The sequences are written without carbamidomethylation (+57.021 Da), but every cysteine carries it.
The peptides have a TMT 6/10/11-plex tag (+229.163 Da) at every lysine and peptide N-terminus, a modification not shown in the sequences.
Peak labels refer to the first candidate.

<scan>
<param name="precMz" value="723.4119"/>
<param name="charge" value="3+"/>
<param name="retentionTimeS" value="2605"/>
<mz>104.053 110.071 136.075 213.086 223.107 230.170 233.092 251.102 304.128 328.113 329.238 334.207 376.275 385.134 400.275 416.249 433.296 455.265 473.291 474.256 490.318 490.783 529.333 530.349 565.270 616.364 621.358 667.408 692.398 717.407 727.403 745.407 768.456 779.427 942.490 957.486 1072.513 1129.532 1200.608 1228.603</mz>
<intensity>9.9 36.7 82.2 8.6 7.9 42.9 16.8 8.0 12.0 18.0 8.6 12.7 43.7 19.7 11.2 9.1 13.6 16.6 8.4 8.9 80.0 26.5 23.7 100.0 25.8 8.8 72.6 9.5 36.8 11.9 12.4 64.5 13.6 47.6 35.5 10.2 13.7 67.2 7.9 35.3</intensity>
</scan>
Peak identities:
mz,ion
376.275,y(1)
433.296,y(2)
530.349,y(3)
667.408,y(4)
334.207,y(4)++
768.456,y(5)
329.238,b(1)
400.275,b(2)
717.407,parent-H2O+++
104.053,immonium M
110.071,immonium H
230.170,tag ion
Best match: VAPETISAMSALTHPGK (confidence 99%)
Modifications: only the fixed ones
Chemical formula: C90[13C]8H164N22[15N]2O28S
Monoisotopic mass: 2167.2077 Da
Precursor error: +2.9 ppm
Bonds covered: 7 of 16
Species: Oceanidesulfovibrio marinus
Observed mass: 2167.214 Da
Looks chimeric with: WISEPDDGVYSAMNK (3+), giving y(2) 490.318, b(2) 529.333, b(3) 616.364, y(3) 621.358, y(4) 692.398, b(4) 745.407, y(5) 779.427, y(6) 942.490, b(6) 957.486, b(7) 1072.513, b(8) 1129.532, b(9) 1228.603

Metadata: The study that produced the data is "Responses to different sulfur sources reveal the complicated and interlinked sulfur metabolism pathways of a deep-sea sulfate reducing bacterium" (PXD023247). Source species: Oceanidesulfovibrio marinus. Recorded for this sample: run type: fraction series; strain: CS1; material: cells. The digestion used trypsin. For these measurements the instrument was Q Exactive Plus and fragmentation was done by HCD.